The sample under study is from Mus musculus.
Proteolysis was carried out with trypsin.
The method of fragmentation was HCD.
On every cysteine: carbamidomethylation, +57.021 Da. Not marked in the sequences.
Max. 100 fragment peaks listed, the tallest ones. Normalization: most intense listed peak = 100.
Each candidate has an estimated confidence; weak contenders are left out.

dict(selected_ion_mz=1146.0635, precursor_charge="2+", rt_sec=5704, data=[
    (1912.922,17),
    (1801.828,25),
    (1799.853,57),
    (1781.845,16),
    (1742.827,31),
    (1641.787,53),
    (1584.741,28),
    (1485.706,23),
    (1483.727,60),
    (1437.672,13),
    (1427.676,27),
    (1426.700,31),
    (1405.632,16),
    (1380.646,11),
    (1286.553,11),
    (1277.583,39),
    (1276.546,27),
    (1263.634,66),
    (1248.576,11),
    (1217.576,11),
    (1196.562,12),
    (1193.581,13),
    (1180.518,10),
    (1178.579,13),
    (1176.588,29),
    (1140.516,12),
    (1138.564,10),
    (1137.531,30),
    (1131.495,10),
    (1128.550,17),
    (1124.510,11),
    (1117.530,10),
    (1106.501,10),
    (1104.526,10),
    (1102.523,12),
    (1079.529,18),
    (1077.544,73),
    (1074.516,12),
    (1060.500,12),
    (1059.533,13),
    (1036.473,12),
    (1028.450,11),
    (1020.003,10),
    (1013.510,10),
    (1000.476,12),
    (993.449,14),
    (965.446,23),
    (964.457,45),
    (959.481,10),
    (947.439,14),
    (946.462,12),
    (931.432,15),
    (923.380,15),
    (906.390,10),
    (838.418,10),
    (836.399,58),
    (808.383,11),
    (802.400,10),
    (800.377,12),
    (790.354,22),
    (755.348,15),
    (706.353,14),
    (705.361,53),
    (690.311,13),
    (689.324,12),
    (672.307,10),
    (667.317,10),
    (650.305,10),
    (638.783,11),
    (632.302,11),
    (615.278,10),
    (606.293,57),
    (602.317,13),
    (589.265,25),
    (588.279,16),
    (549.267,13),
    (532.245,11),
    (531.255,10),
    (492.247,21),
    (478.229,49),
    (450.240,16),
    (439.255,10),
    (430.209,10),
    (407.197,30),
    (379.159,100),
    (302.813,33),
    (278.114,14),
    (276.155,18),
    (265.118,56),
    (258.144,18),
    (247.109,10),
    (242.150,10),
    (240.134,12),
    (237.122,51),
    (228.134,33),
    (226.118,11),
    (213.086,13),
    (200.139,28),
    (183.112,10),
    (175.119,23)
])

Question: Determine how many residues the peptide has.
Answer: Residue count: 21.

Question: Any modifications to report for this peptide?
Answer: No, none.

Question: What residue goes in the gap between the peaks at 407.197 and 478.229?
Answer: The gap comes to 71.032. The residue that fits is alanine (A), residue mass 71.037.

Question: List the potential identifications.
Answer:
  TYNLGTGTGYSVLQMVQAMEK, 90%

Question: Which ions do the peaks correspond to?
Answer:
276.155: y2 +EK
407.197: y3 +M
478.229: y4 +A
606.293: y5 +Q
705.361: y6 +V
836.399: y7 +M
964.457: y8 +Q
1077.544: y9 +L
1263.634: y11 +SV
1426.700: y12 +Y
1483.727: y13 +G
1641.787: y15 +GT
1742.827: y16 +T
1799.853: y17 +G
1912.922: y18 +L
265.118: b2 +TY
379.159: b3 +N
492.247: b4 +L
549.267: b5 +G
650.305: b6 +T
808.383: b8 +GT
1028.450: b10 +GY
258.144: y2-H2O
588.279: y5-H2O
589.265: y5-NH3
946.462: y8-H2O
947.439: y8-NH3
1059.533: y9-H2O
1060.500: y9-NH3
1781.845: y17-H2O
247.109: b2-H2O
531.255: b5-H2O
532.245: b5-NH3
632.302: b6-H2O
689.324: b7-H2O
690.311: b7-NH3
1196.562: b12-H2O
1437.672: b14-H2O
237.122: a2
1000.476: a10
1137.531: precursor-NH3^2
200.139: int. NL-CO
228.134: int. NL
242.150: int. LQ
278.114: int. YN
430.209: int. MVQA